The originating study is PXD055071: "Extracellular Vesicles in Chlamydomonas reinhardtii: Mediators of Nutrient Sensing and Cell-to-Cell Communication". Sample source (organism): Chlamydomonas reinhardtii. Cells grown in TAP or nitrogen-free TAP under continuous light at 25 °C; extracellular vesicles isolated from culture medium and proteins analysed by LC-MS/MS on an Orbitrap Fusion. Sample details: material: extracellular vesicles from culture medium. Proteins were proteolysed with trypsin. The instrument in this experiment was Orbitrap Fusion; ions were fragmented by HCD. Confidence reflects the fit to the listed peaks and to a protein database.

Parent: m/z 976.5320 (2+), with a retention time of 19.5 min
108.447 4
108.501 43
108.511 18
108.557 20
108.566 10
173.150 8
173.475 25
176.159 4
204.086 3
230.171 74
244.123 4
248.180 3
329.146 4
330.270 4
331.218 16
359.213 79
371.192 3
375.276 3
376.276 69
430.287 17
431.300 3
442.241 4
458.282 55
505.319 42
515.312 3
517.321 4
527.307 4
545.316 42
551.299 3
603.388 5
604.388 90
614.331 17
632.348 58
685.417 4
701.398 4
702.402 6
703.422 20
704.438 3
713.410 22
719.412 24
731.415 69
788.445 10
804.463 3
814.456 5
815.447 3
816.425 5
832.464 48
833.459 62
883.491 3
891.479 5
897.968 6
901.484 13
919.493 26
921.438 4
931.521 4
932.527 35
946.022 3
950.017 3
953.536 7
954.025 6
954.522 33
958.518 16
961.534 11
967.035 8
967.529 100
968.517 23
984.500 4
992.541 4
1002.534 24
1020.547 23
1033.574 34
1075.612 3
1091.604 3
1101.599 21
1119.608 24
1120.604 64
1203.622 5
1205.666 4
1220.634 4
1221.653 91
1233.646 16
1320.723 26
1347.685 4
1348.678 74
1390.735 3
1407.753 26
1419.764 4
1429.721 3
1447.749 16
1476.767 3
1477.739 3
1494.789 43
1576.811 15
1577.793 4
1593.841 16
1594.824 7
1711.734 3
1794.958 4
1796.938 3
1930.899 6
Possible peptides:
  (+229.16)-EVSSVTSTVNDVEK(+229.16) (prob. 0.99)
Formula: C77[13C]8H144N18[15N]2O31
Theoretical neutral mass: 1951.0515 Da
Precursor error: -1.1 ppm
Share of listed intensity explained: 79%
Protein's organism: Chlamydomonas reinhardtii
Order not fixed by the main ion series: none
Peak annotations:
ion	m/z
intact tag	230.171
internal VND	329.146
a1	331.218
b1	359.213
y1	376.276
a2	430.287
b2	458.282
y2	505.319
a3	517.321
b3-H2O	527.307
b3	545.316
y3	604.388
b4-H2O	614.331
b4	632.348
y4-H2O	701.398
a5	703.422
b5-H2O	713.410
y4	719.412
b5	731.415
a6	804.463
b6-H2O	814.456
y5-H2O	815.447
y5-NH3	816.425
b6	832.464
y5	833.459
b7-H2O	901.484
b7	919.493
y6	932.527
parent-H2O^2+	967.529
a8	992.541
b8-H2O	1002.534
b8	1020.547
y7	1033.574
b9-H2O	1101.599
b9	1119.608
y8	1120.604
a10	1205.666
y9	1221.653
b10	1233.646
y10	1320.723
b11	1348.678
y11-NH3	1390.735
y11	1407.753
a12	1419.764
b12	1447.749
y12-H2O	1476.767
y12	1494.789
y13	1593.841